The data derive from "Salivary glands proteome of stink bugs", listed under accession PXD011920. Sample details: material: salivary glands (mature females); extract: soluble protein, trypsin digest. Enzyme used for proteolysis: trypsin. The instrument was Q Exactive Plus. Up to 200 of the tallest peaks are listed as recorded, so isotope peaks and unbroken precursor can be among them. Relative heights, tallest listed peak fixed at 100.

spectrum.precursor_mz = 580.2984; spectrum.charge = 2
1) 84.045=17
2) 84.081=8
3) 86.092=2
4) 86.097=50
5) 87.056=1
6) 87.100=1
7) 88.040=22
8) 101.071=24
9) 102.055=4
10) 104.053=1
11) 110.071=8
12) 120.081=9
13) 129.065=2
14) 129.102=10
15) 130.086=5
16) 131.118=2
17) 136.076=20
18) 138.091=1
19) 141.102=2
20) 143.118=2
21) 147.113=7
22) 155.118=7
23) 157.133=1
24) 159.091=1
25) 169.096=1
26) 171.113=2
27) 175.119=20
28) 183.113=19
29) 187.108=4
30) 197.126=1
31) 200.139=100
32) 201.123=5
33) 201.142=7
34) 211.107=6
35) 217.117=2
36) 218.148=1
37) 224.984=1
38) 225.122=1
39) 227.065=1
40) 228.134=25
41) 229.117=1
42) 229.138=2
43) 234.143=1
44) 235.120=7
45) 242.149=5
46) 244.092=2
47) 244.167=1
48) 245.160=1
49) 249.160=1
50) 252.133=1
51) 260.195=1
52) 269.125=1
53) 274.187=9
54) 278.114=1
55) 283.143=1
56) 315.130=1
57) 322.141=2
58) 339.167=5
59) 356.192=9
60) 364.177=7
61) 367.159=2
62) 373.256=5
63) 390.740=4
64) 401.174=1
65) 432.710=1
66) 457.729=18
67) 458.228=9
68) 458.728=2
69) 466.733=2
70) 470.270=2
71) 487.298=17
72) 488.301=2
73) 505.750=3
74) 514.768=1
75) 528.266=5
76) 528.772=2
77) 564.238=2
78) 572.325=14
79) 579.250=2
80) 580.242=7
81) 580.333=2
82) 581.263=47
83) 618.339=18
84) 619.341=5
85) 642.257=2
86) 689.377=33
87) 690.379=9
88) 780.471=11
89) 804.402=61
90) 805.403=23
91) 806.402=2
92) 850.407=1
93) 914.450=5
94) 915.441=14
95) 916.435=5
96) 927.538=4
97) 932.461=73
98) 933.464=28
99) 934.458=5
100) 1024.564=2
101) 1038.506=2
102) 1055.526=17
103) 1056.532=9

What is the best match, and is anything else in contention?
NLQDAMNVVR (99%)

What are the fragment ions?
84.045 [immonium Q-17], 86.097 [immonium L/I], 87.056 [a1], 87.100 [immonium L/I M+1], 88.040 [immonium D], 101.071 [immonium Q], 104.053 [immonium M], 175.119 [y1], 200.139 [a2], 201.142 [a2 M+1], 211.107 [b2-17], 228.134 [b2], 229.138 [b2 M+1], 242.149 [int LQ], 244.092 [int QD], 274.187 [y2], 315.130 [int QDA], 339.167 [b3-17], 356.192 [b3], 373.256 [y3], 457.729 [y8-18(2+)], 458.228 [y8-18(2+) M+1], 458.728 [y8-18(2+) M+2], 466.733 [y8(2+)], 470.270 [y4-17], 487.298 [y4], 488.301 [y4 M+1], 618.339 [y5], 619.341 [y5 M+1], 689.377 [y6], 690.379 [y6 M+1], 804.402 [y7], 805.403 [y7 M+1], 806.402 [y7 M+2], 914.450 [y8-18], 915.441 [y8-17], 932.461 [y8], 933.464 [y8 M+1]

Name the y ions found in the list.
y1, y2, y3, y4, y5, y6, y7 and y8.